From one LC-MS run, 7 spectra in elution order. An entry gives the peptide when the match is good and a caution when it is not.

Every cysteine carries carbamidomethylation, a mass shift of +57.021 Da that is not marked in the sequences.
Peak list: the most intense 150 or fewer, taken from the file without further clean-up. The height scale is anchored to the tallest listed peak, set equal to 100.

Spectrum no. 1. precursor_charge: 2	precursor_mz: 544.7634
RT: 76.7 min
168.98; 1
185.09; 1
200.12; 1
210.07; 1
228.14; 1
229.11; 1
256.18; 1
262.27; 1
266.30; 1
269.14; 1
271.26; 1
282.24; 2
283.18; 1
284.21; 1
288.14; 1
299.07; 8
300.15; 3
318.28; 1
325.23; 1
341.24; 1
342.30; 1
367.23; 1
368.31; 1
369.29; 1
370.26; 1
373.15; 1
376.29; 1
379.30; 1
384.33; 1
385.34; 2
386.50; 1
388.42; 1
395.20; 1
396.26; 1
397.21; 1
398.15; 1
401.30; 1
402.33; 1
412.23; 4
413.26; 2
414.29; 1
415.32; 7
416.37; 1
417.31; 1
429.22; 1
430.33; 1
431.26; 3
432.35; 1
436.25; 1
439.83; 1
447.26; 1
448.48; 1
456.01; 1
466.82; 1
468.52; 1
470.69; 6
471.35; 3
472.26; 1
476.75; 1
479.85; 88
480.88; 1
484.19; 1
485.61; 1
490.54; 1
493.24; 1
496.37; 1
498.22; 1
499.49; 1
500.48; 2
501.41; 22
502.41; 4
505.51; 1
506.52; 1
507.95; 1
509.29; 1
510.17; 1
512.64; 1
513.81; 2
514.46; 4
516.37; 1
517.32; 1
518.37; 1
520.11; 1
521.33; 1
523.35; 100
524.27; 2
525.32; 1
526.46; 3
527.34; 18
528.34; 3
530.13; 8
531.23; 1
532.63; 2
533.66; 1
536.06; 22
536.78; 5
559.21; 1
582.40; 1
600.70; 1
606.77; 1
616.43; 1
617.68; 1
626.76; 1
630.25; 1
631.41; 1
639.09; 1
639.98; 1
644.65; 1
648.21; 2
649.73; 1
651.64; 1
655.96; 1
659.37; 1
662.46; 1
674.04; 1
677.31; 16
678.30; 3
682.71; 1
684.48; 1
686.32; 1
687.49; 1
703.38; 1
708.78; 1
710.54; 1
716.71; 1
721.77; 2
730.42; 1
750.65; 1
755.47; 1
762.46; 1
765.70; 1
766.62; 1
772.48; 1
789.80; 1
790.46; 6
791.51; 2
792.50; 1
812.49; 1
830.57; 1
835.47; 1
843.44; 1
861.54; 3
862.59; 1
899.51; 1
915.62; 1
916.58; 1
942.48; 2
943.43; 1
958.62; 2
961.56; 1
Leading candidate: (+43.01)-SPALFDMHK
ID confidence: high
Matched intensity: 40%
Bonds covered: 7 of 8
Protein: Glutamate--tRNA ligase (gltX, P22250)
Protein positions: 312-320
Labelled peaks: 415.32 (y3) | 530.13 (y4) | 677.31 (y5) | 790.46 (y6) | 861.54 (y7) | 431.26 (y7^2) | 479.85 (y8^2) | 299.07 (b3) | 412.23 (b4) | 942.48 (b8) | 536.06 (p-H2O^2) | 416.37 (y3 13C) | 531.23 (y4 13C) | 678.30 (y5 13C) | 791.51 (y6 13C) | 862.59 (y7 13C) | 943.43 (b8 13C)

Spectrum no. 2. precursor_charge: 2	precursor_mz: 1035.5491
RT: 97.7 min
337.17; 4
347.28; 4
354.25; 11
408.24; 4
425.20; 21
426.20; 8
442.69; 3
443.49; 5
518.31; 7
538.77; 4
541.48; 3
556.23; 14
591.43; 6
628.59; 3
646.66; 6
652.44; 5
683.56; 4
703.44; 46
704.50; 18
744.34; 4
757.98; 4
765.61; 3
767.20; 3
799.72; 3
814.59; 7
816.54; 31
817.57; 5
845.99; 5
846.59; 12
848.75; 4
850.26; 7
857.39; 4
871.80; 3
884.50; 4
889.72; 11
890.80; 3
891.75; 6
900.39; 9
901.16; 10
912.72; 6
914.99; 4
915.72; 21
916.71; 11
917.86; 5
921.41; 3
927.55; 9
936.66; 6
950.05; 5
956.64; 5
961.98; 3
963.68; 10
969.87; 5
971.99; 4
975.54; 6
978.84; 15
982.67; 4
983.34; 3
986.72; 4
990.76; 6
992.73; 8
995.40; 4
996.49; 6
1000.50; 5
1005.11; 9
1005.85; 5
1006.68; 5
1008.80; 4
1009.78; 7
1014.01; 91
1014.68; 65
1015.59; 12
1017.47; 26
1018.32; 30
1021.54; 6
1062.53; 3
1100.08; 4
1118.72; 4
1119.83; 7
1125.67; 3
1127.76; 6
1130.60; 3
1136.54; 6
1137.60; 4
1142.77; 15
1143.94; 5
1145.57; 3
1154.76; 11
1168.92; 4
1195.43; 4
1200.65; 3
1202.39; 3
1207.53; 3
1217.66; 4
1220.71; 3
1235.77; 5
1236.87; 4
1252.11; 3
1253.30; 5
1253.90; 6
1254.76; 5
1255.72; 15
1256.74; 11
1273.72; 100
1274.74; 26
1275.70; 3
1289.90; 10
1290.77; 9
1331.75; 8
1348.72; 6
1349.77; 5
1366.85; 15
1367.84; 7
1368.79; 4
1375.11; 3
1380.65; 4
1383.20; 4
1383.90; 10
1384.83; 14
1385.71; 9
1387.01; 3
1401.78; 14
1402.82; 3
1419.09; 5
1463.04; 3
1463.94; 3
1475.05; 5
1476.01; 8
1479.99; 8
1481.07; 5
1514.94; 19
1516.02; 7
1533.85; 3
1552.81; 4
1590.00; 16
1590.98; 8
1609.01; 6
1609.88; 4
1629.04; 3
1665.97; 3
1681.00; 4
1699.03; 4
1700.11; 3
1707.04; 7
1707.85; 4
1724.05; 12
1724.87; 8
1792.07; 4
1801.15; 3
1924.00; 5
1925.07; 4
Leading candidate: (+43.01)-AGVTAIIQPGGSIRDEDSIK
ID confidence: high
Matched intensity: 29%
Bonds covered: 11 of 19
Protein: Bifunctional purine biosynthesis protein PurH (purH, P12048)
Protein positions: 474-493
Labelled peaks: 347.28 (y3) | 591.43 (y5) | 975.54 (y8) | 1062.53 (y9) | 1273.72 (y12) | 1401.78 (y13) | 1514.94 (y14) | 1699.03 (y16) | 978.84 (y19^2) | 556.23 (b6) | 1479.99 (b15) | 1609.01 (b16) | 1724.05 (b17) | 1924.00 (b19) | 1255.72 (y12-H2O) | 1383.90 (y13-H2O) | 1384.83 (y13-NH3) | 1681.00 (y16-H2O) | 354.25 (b4-H2O) | 425.20 (b5-H2O) | 990.76 (b11-H2O) | 426.20 (b5-H2O 13C) | 1256.74 (y12-H2O 13C) | 1274.74 (y12 13C) | 1385.71 (y13-NH3 13C) | 1402.82 (y13 13C) | 1481.07 (b15 13C) | 1516.02 (y14 13C) | 1700.11 (y16 13C) | 1724.87 (b17 13C) | 1925.07 (b19 13C)

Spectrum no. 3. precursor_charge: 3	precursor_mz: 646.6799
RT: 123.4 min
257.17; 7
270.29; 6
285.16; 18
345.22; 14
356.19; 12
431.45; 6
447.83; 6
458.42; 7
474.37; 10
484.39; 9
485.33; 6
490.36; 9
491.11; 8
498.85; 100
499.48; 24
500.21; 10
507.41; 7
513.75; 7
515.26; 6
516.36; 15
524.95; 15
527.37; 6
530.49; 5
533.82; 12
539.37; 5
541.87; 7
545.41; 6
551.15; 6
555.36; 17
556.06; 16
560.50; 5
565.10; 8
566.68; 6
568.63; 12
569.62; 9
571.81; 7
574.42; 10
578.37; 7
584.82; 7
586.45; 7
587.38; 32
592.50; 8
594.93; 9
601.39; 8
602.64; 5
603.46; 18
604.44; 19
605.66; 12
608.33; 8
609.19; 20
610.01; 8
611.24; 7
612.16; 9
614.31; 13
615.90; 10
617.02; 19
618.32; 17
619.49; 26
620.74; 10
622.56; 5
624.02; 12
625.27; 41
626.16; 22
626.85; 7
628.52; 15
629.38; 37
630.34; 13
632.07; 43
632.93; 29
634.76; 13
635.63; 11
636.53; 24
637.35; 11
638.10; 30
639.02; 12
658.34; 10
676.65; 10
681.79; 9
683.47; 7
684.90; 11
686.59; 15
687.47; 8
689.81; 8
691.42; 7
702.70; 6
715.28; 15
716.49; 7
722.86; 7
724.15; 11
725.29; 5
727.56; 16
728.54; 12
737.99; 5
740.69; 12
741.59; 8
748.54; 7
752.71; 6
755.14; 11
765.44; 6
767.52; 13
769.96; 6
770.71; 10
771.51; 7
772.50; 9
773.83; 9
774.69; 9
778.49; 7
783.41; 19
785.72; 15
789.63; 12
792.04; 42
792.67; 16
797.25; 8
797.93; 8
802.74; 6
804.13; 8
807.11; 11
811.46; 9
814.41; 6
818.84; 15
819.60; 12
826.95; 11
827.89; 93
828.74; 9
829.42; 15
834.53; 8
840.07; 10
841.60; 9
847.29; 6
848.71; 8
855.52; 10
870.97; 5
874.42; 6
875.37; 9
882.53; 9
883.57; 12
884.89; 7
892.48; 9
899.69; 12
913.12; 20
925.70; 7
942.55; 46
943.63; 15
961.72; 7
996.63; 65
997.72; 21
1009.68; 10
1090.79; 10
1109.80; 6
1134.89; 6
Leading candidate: (+43.01)-AGLAEESQIPNVVLETPK
ID confidence: high
Matched intensity: 31%
Bonds covered: 12 of 17
Protein: Arginine--tRNA ligase (argS, P46906)
Protein positions: 22-39
Labelled peaks: 345.22 (y3) | 474.37 (y4) | 587.38 (y5) | 686.59 (y6) | 899.69 (y8) | 996.63 (y9) | 498.85 (y9^2) | 1109.80 (y10) | 555.36 (y10^2) | 619.49 (y11^2) | 727.56 (y13^2) | 792.04 (y14^2) | 827.89 (y15^2) | 285.16 (b3) | 356.19 (b4) | 614.31 (b6) | 829.42 (b8) | 942.55 (b9) | 676.65 (b13^2) | 257.17 (a3) | 687.47 (y6 13C) | 943.63 (b9 13C) | 997.72 (y9 13C)

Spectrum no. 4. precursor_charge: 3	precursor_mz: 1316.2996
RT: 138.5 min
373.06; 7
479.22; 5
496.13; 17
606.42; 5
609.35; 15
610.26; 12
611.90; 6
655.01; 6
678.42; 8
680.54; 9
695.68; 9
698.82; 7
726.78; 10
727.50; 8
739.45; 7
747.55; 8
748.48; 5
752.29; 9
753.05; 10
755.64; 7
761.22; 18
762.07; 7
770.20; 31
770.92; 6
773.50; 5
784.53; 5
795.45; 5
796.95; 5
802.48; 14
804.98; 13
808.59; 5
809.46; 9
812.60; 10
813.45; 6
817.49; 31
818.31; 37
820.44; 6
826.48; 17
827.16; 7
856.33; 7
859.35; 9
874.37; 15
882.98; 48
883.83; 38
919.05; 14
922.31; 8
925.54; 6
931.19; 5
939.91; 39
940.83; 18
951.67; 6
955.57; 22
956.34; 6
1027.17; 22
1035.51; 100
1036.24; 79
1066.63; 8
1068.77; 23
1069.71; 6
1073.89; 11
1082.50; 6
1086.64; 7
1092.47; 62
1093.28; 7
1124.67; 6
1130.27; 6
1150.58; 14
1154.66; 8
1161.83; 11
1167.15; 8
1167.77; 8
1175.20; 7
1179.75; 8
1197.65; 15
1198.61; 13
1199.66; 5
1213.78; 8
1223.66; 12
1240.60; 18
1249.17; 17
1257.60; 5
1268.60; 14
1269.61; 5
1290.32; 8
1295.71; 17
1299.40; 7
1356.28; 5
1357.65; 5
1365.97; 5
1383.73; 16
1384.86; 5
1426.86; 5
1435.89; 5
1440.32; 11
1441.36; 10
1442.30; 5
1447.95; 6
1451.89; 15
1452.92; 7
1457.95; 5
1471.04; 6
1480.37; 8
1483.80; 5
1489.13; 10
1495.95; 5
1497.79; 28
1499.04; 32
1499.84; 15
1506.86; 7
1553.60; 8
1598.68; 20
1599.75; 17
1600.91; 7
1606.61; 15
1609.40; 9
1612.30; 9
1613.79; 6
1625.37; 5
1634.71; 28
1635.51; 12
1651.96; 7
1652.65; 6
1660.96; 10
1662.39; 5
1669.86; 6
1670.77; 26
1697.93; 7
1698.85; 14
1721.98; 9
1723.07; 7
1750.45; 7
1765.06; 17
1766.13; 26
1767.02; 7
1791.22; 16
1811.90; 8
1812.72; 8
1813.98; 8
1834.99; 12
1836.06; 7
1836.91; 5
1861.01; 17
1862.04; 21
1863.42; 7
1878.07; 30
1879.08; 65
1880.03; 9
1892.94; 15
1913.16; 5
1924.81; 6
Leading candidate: (+43.01)-SVHELAGTLDRNDSIILPCDVTNDAEIETCFASIK
ID confidence: moderate
Labelled peaks: 826.48 (y7) | 955.57 (y8) | 1197.65 (y10) | 1268.60 (y11) | 1383.73 (y12) | 1497.79 (y13) | 1598.68 (y14) | 1697.93 (y15) | 1035.51 (y18^2) | 1092.47 (y19^2) | 1499.04 (y26^2) | 1634.71 (y29^2) | 1669.86 (y30^2) | 1791.22 (y32^2) | 609.35 (b5) | 680.54 (b6) | 951.67 (b9) | 1066.63 (b10) | 611.90 (b11^2) | 1451.89 (b13) | 770.20 (b14^2) | 1651.96 (b15) | 1765.06 (b16) | 882.98 (b16^2) | 1878.07 (b17) | 939.91 (b17^2) | 1175.20 (b21^2) | 1440.32 (b26^2) | 808.59 (y7-H2O) | 809.46 (y7-NH3) | 1179.75 (y10-H2O) | 1660.96 (y30-H2O^2) | 820.44 (b8-H2O) | 1861.01 (b17-NH3) | 817.49 (b22^3 or b15-H2O^2) | 1198.61 (y10 13C) | 1269.61 (y11 13C) | 1384.86 (y12 13C) | 1452.92 (b13 13C) | 1599.75 (y14 13C) | 1862.04 (b17-NH3 13C)

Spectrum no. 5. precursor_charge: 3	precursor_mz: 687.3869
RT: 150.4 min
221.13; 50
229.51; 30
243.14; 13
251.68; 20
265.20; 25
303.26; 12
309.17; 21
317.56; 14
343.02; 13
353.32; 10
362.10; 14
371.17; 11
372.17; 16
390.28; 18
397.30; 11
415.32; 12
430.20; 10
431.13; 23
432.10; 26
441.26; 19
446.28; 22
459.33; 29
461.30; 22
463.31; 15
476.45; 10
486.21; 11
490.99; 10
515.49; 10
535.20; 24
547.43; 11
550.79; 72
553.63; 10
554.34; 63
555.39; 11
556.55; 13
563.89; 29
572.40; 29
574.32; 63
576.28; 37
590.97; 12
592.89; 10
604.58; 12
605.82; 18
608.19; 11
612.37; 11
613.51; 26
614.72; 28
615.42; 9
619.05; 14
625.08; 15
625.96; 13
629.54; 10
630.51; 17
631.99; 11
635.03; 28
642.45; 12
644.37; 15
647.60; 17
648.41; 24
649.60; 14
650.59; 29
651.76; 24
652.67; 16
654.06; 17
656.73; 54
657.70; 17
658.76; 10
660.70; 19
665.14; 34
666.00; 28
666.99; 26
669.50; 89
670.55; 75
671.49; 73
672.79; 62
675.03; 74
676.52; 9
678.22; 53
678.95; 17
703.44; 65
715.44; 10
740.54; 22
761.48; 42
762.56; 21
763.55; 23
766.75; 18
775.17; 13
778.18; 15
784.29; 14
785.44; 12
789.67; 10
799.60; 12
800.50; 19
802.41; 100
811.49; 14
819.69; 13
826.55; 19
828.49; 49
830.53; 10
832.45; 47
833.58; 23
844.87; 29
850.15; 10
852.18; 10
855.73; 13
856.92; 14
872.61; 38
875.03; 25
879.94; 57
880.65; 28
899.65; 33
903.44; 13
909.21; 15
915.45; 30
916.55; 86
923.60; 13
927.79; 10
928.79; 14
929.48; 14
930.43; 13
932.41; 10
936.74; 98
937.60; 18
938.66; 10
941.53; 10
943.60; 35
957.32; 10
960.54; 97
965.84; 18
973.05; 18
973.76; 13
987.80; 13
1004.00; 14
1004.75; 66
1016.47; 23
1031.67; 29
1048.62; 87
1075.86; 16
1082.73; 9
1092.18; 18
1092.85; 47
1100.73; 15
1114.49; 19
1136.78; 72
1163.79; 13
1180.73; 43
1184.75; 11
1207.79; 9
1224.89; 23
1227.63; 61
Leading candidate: (+43.01)-SLQYLLAQPAVASVITGASK
ID confidence: high
Matched intensity: 14%
Bonds covered: 11 of 19
Protein: Uncharacterized oxidoreductase YqkF (yqkF, P54569)
Protein positions: 249-268
Labelled peaks: 362.10 (y4) | 463.31 (y5) | 576.28 (y6) | 1100.73 (y12) | 550.79 (y12^2) | 763.55 (y16^2) | 909.21 (y18^2) | 372.17 (b3) | 535.20 (b4) | 648.41 (b5) | 761.48 (b6) | 832.45 (b7) | 960.54 (b8) | 1227.63 (b11) | 799.60 (b15^2) | 850.15 (b16^2) | 932.41 (y10 or a8)

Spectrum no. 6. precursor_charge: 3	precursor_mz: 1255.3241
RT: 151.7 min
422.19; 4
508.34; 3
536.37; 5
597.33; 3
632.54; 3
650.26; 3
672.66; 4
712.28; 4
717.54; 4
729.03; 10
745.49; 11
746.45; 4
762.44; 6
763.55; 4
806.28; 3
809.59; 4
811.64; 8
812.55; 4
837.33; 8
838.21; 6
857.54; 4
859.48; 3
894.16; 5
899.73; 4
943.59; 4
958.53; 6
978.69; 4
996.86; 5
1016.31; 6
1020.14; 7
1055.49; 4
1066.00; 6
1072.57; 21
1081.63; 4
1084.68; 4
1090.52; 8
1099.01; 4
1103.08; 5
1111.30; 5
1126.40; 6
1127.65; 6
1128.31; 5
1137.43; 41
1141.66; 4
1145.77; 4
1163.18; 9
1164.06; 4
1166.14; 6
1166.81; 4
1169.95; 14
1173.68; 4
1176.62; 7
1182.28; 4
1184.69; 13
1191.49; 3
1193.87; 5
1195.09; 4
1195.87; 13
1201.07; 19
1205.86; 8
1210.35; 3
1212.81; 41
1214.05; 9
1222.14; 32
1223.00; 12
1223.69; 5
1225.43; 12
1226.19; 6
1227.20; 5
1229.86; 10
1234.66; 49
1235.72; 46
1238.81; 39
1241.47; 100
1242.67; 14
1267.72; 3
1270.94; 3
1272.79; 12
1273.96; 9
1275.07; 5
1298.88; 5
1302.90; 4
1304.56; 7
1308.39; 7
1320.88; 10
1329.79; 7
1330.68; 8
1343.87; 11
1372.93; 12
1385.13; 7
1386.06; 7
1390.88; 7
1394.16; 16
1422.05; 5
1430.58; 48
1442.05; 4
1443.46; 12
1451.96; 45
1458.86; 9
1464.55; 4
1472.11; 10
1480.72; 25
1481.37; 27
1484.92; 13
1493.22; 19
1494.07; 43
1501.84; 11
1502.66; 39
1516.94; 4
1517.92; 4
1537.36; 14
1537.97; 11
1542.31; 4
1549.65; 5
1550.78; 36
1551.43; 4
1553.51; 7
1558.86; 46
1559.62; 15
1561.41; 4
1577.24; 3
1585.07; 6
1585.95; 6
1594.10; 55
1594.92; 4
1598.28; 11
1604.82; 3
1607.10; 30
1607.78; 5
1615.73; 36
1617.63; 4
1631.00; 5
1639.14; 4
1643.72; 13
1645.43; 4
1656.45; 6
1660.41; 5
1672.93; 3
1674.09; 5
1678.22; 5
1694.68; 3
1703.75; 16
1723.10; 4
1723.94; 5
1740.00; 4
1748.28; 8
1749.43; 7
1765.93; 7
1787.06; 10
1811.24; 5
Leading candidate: FSDSVLLTDETIK(+43.01)EIEDISELAPLHNPANIVGIK
ID confidence: very low
Labelled peaks: 1272.79 (y12) | 1343.87 (y13) | 729.03 (y14^2) | 1672.93 (y16) | 1072.57 (y20^2) | 1222.14 (y22^2) | 1394.16 (y25^2) | 1501.84 (y27^2) | 536.37 (b5) | 762.44 (b7) | 1090.52 (b19^2 or b10-NH3) | 1273.96 (y12 13C)

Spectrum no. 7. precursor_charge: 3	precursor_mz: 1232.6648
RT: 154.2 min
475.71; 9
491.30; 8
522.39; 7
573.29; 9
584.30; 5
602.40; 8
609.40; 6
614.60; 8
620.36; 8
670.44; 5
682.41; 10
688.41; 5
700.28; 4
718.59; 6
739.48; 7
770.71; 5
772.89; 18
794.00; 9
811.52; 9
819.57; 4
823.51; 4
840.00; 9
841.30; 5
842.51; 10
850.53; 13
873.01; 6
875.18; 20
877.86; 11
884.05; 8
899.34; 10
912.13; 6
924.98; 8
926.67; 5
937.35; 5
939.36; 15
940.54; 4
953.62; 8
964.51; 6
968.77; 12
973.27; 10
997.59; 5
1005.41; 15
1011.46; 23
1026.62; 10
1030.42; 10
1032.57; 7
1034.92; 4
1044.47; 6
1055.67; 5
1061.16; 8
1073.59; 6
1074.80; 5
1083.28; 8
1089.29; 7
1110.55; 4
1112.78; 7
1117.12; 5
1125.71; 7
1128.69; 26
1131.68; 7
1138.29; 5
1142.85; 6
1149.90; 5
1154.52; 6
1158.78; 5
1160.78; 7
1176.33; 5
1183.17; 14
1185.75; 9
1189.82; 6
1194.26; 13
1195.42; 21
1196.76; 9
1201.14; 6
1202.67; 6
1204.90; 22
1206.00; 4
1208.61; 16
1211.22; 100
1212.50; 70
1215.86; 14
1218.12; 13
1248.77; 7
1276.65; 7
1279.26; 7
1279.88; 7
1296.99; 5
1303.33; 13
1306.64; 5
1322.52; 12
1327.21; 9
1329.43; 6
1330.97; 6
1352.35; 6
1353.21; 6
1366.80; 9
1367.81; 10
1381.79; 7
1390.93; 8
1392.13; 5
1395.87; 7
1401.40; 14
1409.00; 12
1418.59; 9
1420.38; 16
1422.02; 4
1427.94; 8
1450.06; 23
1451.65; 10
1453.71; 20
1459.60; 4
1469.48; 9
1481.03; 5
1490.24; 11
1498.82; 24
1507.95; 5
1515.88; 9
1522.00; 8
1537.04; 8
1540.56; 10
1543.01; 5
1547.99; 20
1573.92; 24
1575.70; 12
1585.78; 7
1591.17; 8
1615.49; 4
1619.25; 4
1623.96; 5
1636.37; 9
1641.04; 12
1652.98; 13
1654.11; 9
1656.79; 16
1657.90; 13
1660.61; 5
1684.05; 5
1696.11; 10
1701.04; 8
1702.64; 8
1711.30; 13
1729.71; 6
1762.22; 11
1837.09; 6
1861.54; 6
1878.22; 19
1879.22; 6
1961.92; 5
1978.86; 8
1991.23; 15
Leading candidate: (+43.01)-LLEVDLDAVKPNVPSLMTPIVFTNLAEGETVSIK
ID confidence: very low
Labelled peaks: 1160.78 (y11) | 1507.95 (y14) | 1450.06 (b13) | 1878.22 (b17) | 1575.70 (b29^2) | 1142.85 (y11-H2O) | 1390.93 (y13-H2O) | 1701.04 (y16-NH3) | 1409.00 (y13 or b26-H2O^2) | 1879.22 (b17 13C)

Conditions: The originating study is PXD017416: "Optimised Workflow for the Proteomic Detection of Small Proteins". The sample is from Bacillus subtilis subsp. subtilis str. 168. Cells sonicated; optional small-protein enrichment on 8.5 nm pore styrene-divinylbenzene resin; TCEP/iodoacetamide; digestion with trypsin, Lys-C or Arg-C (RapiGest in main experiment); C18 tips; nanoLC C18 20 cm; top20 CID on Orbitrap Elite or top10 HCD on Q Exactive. Recorded for this sample: strain: 168 trp+; material: cells; extract: Lys-C digest; method: LTQ Orbitrap Elite, CID. The sample was digested using trypsin. Fragmentation | CID. The fragment scans are low resolution (about ±0.5 m/z).